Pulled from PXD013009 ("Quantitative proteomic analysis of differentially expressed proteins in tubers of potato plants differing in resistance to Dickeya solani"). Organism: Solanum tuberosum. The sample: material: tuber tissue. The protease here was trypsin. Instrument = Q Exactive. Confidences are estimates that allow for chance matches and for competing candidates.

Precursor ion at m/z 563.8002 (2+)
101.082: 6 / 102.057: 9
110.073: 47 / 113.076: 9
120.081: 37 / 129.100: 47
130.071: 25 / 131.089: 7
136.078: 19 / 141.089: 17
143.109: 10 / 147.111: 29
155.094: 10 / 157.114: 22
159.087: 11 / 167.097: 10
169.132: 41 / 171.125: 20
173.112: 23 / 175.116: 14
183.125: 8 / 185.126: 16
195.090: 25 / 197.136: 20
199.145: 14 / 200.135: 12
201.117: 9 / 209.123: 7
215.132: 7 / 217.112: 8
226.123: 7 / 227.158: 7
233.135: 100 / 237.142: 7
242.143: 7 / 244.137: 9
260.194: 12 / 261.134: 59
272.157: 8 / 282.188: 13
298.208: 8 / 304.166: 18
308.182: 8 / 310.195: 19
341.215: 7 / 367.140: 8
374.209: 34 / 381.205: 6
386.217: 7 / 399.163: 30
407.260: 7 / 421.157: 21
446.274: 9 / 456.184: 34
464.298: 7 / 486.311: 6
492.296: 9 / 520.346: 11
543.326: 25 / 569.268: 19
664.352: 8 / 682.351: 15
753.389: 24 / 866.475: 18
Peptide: M[Oxidation]LLALIGHGDA (very strong)
Chemical formula: C49H83N13O15S
Calculated monoisotopic mass: 1125.5852 Da
Share of listed intensity explained: 28%
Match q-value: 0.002
Order not shown by the fragments: M1-L2, H8-A11
Marked peaks: {"y(4)": 399.163, "y(5)": 456.184, "y(6)": 569.268, "y(7)": 682.351, "y(8)": 753.389, "y(9)": 866.475, "b(3)": 374.209, "a(2)": 233.135, "imm. H": 110.073}